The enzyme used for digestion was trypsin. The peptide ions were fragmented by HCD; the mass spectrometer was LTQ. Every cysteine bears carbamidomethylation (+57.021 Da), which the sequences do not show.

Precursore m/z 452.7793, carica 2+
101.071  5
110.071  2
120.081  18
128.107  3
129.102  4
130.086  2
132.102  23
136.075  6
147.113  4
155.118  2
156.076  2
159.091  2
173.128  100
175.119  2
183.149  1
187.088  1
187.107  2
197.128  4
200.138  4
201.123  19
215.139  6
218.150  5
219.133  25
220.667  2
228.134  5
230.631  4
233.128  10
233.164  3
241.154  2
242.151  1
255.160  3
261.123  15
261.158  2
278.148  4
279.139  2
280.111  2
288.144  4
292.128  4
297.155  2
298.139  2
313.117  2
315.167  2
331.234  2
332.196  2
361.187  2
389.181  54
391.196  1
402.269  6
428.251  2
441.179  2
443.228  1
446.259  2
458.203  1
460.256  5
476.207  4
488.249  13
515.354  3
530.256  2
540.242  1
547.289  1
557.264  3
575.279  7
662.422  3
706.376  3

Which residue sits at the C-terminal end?
Lysine, written K.

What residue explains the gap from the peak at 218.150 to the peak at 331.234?
gap=113.084; residue=leucine or isoleucine (L/I); residue mass=113.084

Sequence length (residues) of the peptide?
8 amino acid residues.

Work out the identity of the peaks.
y1: 147.113
y2: 218.150
y3: 331.234
y4: 402.269
y5: 515.354
y6: 662.422
y1-H2O: 129.102
y1-NH3: 130.086
y2-H2O: 200.138
y2-NH3: 201.123
a2: 215.139
imm. F: 120.081

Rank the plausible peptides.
{"ELFLAIAK": "high"}

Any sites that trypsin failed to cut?
None.